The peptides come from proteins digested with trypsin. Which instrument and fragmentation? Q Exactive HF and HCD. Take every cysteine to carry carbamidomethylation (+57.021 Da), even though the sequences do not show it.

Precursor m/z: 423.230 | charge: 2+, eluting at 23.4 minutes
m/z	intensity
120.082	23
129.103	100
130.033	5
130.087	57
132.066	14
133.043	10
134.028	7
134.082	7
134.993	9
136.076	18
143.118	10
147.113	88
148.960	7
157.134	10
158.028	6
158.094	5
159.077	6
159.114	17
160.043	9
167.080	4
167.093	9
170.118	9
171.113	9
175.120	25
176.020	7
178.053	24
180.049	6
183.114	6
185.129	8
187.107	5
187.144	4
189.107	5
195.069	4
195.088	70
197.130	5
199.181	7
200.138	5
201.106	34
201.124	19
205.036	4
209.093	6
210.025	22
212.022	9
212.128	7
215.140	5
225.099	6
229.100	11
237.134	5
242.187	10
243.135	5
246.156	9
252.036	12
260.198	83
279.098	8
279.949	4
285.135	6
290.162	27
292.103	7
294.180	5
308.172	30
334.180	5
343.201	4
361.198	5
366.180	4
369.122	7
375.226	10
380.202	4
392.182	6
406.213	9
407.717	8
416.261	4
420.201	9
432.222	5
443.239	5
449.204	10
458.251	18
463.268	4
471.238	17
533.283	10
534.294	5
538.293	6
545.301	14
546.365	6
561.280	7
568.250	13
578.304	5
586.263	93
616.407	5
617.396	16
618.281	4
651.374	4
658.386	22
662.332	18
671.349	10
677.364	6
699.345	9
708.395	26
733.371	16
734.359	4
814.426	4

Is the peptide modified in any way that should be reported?
Modified: yes (deamidation on N5).

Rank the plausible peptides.
HGLYN[+0.9840]LK, almost certain

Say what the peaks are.
147.113 [y1] | 260.198 [y2] | 375.226 [y3] | 538.293 [y4] | 651.374 [y5] | 708.395 [y6] | 195.088 [b2] | 308.172 [b3] | 471.238 [b4] | 586.263 [b5] | 699.345 [b6] | 129.103 [y1-H2O] | 130.087 [y1-NH3] | 242.187 [y2-H2O] | 290.162 [b3-H2O] | 568.250 [b5-H2O] | 167.093 [a2] | 443.239 [a4] | 671.349 [a6] | 143.118 [int(GL-CO)] | 171.113 [int(GL)] | 279.098 [int(YN[+0.9840])] | 334.180 [int(GLY)] | 392.182 [int(LYN[+0.9840])] | 449.204 [int(GLYN[+0.9840])] | 136.076 [imm Y]

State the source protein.
Insulin-like growth factor-binding protein 2 (IGFBP2, P18065), residues 264 to 270.

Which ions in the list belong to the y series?
y1, y2, y3, y4, y5 and y6.